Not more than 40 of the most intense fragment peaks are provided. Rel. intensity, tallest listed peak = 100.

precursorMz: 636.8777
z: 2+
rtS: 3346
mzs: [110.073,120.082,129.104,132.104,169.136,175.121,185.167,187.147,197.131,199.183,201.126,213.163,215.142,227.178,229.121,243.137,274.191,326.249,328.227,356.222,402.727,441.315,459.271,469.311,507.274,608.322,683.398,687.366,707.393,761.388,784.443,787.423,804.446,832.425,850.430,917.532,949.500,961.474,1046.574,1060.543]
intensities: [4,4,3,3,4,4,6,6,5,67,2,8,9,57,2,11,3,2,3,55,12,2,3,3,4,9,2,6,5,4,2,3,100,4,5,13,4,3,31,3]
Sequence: IIELPVTANFR, probability 0.99
Theoretical neutral mass: 1271.7238 Da
Precursor error: +13.4 ppm
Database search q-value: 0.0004
Stretches of unproven order: A8-F10
Marked peaks:
y1 175.121
y4 507.274
y5 608.322
y6 707.393
y7 804.446
y7++ 402.727
y8 917.532
y8++ 459.271
y9 1046.574
b2 227.178
b3 356.222
b4 469.311
y7-NH3 787.423
a2 199.183
a3 328.227
a4 441.315
PV-CO internal 169.136
PV internal 197.131
VT internal 201.126
IE-CO internal 215.142
IE internal 243.137
Imm-F 120.082

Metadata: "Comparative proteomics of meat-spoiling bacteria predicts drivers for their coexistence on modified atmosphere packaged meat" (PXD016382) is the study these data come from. Sample conditions: material: bacterial cells; medium: meat simulation medium; time: exponential growth phase. The enzyme used for digestion was trypsin. Spectra from Q Exactive HF-X, fragmentation method HCD.